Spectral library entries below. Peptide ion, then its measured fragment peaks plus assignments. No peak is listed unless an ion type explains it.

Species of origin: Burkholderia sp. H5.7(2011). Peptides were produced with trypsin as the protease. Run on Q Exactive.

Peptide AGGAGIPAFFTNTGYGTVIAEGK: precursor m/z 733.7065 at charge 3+
169.096|16 = int PA
204.133|28 = y2
243.108|10 = int GGAG
257.121|9 = b4
286.149|14 = a5
314.144|57 = b5
316.164|37 = int PAF
333.175|11 = y3
399.234|100 = a6
404.212|44 = y4
427.229|45 = b6
517.295|31 = y5
616.362|16 = y6
717.408|11 = y7
774.436|59 = y8
877.934|13 = y17-H2O^2+
889.468|10 = b10
994.509|40 = y10
1095.571|13 = y11
1209.594|14 = y12
Chance of being right: 0.99

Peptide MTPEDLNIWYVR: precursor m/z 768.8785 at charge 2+
136.076|65 = imm(Y)
159.091|75 = imm(W)
175.118|24 = y1
199.107|32 = int TP
205.100|50 = a2
227.102|56 = int PE
233.095|16 = b2
342.129|71 = int PED
437.247|16 = y3
623.327|94 = y4
652.834|55 = y10^2+
850.450|59 = y6
963.531|54 = y7
1078.559|100 = y8
1207.584|28 = y9
1304.651|74 = y10
Chance of being right: 0.99

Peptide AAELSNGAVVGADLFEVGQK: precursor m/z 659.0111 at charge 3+
143.082|42 = b2
147.113|25 = y1
201.088|11 = int AE
201.124|19 = int LS
243.109|11 = int NGA
244.094|19 = int GAD
272.125|35 = b3
277.119|12 = int FE
332.195|70 = y3
343.160|16 = int VGAD
431.263|53 = y4
560.305|42 = y5
626.282|11 = b7-NH3
643.301|17 = b7
696.334|12 = b8-H2O
697.314|17 = b8-NH3
707.374|100 = y6
714.344|42 = b8
795.401|12 = b9-H2O
796.381|18 = b9-NH3
813.411|25 = b9
820.459|37 = y7
935.485|55 = y8
1006.521|22 = y9
1063.545|96 = y10
1162.618|34 = y11
Chance of being right: 0.99

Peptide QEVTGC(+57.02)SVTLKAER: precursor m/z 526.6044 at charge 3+
175.119|100 = y1
359.221|25 = y6^2+
503.295|32 = y4
520.599|28 = precursor-H2O^3+
532.280|37 = y9^2+
560.791|90 = y10^2+
611.318|90 = y11^2+
616.372|59 = y5
717.421|93 = y6
903.521|28 = y8
Chance of being right: 0.99

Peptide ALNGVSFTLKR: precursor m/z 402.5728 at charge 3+
84.081|15 = imm(K-NH3)
86.097|100 = imm(L/I)
87.056|10 = imm(N)
120.081|82 = imm(F)
157.134|79 = a2
172.072|26 = int NG
175.119|37 = y1
185.129|18 = b2
187.108|7 = int VS
271.141|13 = int NGV
376.227|16 = y6^2+
416.299|7 = y3
454.272|8 = y8^2+
502.782|9 = y9-NH3^2+
517.346|19 = y4
664.414|17 = y5
751.447|74 = y6
Chance of being right: 0.99